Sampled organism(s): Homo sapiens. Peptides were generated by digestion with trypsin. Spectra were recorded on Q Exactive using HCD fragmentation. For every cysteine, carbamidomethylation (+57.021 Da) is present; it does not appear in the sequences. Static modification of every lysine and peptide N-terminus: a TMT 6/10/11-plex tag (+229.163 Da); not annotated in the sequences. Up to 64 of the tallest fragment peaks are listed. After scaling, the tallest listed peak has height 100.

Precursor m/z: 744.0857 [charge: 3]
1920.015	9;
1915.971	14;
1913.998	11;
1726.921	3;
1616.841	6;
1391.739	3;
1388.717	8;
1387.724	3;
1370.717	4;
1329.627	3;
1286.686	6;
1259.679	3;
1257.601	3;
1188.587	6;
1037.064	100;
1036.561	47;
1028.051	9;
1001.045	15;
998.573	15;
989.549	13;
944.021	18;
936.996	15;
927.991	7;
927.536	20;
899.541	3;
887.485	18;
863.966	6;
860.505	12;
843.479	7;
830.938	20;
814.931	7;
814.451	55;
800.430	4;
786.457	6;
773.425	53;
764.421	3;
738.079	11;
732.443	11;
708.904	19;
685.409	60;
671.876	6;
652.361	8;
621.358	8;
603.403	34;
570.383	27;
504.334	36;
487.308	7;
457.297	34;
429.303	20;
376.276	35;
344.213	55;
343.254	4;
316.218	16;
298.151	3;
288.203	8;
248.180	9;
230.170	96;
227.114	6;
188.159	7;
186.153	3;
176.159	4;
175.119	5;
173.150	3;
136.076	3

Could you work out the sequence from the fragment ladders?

The precursor has m/z 744.0857 and charge 3+, which gives a neutral mass of 2229.235 Da.

The y series is read from the C-terminus and starts from water plus a proton (19.018):
y1 376.276: +357.258 = K(+229.16)
y2 504.334: +128.058 = Q
y3 603.403: +99.069 = V
y4 732.443: +129.040 = E
y5 860.505: +128.062 = Q
y6 989.549: +129.044 = E
MH+ minus the last y ion: 1240.69 = an unassigned stretch

b series, read from the N-terminus, starting from a proton (1.007):
b1 344.213: +343.206 = N with the terminal +229.16
b2 457.297: +113.084 = L/I
b3 570.383: +113.086 = L/I
b4 685.409: +115.026 = D
b5 814.451: +129.042 = E
b6 927.536: +113.085 = L/I
b7 998.573: +71.037 = A
b ion 1726.921: +728.348 = an unassigned stretch
Subtract the last b ion from the whole peptide (MH+, less water): 485.31 = possibly K(+229.16) + Q

Across the two ladders, b 998.573 to the complement of y 989.549: 243.13 = possibly R + S

That gives NLLDELA<243.13>EQEVQK; these steps do not settle the rest. Mass does not tell L from I, so L stands for either.

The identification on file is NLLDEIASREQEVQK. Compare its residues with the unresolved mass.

Gap 243.13 -> SR (243.133)
Whole peptide: calculated 2229.237 Da, measured 2229.235.

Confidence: confident
Ion assignments:
| m/z | ion |
|---|---|
| 230.170 | cleaved tag |
| 685.409 | b4 |
| 344.213 | b1 |
| 814.451 | b5 |
| 773.425 | y11^2 |
| 504.334 | y2 |
| 376.276 | y1 |
| 457.297 | b2 |
| 603.403 | y3 |
| 570.383 | b3 |
| 927.536 | b6 |
| 429.303 | a2 |
| 830.938 | y12^2 |
| 708.904 | y10^2 |
| 887.485 | y13^2 |
| 944.021 | y14^2 |
| 316.218 | a1 |
| 998.573 | b7 |
| 989.549 | y6 |
| 860.505 | y5 |
| 732.443 | y4 |
| 738.079 | precursor-H2O^3 |
| 621.358 | b9^2 |
| 652.361 | y9^2 |
| 487.308 | y2-NH3 |
| 927.991 | b14^2 |
| 843.479 | y5-NH3 |
| 1286.686 | y9-NH3 |
| 786.457 | a5 |
| 863.966 | b13^2 |
| 899.541 | a6 |
| 764.421 | y11-H2O^2 |
| 1726.921 | b13 |